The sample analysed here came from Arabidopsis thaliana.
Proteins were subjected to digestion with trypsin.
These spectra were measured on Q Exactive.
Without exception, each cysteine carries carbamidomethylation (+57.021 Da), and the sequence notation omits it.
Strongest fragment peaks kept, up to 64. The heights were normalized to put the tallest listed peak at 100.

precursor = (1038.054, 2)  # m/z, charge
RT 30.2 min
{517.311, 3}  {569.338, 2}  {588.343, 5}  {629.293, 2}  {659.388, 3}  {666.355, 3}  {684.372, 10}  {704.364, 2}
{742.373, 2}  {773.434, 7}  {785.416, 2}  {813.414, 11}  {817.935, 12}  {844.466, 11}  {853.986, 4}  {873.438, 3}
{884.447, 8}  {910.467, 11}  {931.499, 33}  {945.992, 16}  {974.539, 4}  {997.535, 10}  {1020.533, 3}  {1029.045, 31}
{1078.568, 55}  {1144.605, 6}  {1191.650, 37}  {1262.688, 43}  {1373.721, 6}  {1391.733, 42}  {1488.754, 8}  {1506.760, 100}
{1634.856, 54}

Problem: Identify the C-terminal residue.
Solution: Residue: arginine (R).

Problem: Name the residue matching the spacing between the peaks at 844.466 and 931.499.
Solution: The gap comes to 87.033. The residue that fits is serine (S), residue mass 87.032.

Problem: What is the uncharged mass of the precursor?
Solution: In daltons, 2074.093, from (m/z − 1.00728) × 2.

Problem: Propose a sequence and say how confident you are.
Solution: ALAGQKDEALFSANAAALASR
Conf.: almost certain, 99%

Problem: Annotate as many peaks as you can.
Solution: 517.311 is y5, 569.338 is b6, 588.343 is y6, 659.388 is y7, 666.355 is b7-H2O, 684.372 is b7, 773.434 is y8, 785.416 is a8, 813.414 is b8, 817.935 is y16++, 844.466 is y9, 884.447 is b9, 910.467 is y18++, 931.499 is y10, 945.992 is y19++, 997.535 is b10, 1029.045 is p-H2O++, 1078.568 is y11, 1144.605 is b11, 1191.650 is y12, 1262.688 is y13, 1373.721 is y14-H2O, 1391.733 is y14, 1488.754 is y15-H2O, 1506.760 is y15, 1634.856 is y16